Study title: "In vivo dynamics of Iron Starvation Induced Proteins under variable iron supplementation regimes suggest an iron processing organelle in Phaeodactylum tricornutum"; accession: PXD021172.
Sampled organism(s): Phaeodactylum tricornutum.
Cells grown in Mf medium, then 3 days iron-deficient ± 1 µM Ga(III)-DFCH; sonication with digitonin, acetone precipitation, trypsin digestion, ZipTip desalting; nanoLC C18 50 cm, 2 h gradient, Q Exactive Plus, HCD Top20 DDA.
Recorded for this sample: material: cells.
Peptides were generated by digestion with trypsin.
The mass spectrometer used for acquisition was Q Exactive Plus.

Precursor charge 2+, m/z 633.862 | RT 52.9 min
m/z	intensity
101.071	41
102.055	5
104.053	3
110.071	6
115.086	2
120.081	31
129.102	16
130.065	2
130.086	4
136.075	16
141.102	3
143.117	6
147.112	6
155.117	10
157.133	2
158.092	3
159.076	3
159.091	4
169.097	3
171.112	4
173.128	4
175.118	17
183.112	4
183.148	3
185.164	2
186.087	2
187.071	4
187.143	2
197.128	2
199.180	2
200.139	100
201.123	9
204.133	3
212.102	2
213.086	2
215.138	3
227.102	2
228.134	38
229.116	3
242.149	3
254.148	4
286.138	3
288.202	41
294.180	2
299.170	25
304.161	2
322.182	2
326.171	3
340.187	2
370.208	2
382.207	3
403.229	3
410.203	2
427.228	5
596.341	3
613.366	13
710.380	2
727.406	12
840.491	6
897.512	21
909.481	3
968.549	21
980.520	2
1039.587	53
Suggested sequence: (+57.02)-AVAAGLNPLDLR (moderate, 65%)
Peak identities:
101.071	41	a1
102.055	5	unassigned
104.053	3	unassigned
110.071	6	unassigned
115.086	2	unassigned
120.081	31	unassigned
129.102	16	unassigned
130.065	2	unassigned
130.086	4	unassigned
136.075	16	unassigned
141.102	3	unassigned
143.117	6	int(VA-CO)
147.112	6	unassigned
155.117	10	unassigned
157.133	2	unassigned
158.092	3	y1-NH3
159.076	3	unassigned
159.091	4	unassigned
169.097	3	unassigned
171.112	4	int(VA)
173.128	4	unassigned
175.118	17	y1
183.112	4	unassigned
183.148	3	unassigned
185.164	2	unassigned
186.087	2	unassigned
187.071	4	unassigned
187.143	2	unassigned
197.128	2	unassigned
199.180	2	unassigned
200.139	100	a2
201.123	9	int(LD-CO)
204.133	3	unassigned
212.102	2	int(NP)
213.086	2	unassigned
215.138	3	unassigned
227.102	2	unassigned
228.134	38	b2
229.116	3	int(LD)
242.149	3	int(VAA)
254.148	4	unassigned
286.138	3	unassigned
288.202	41	y2
294.180	2	unassigned
299.170	25	b3
304.161	2	unassigned
322.182	2	unassigned
326.171	3	int(PLD)
340.187	2	unassigned
370.208	2	b4
382.207	3	int(GLNP)
403.229	3	y3
410.203	2	unassigned
427.228	5	b5
596.341	3	y5-NH3
613.366	13	y5
710.380	2	y6-NH3
727.406	12	y6
840.491	6	y7
897.512	21	y8
909.481	3	unassigned
968.549	21	y9
980.520	2	unassigned
1039.587	53	y10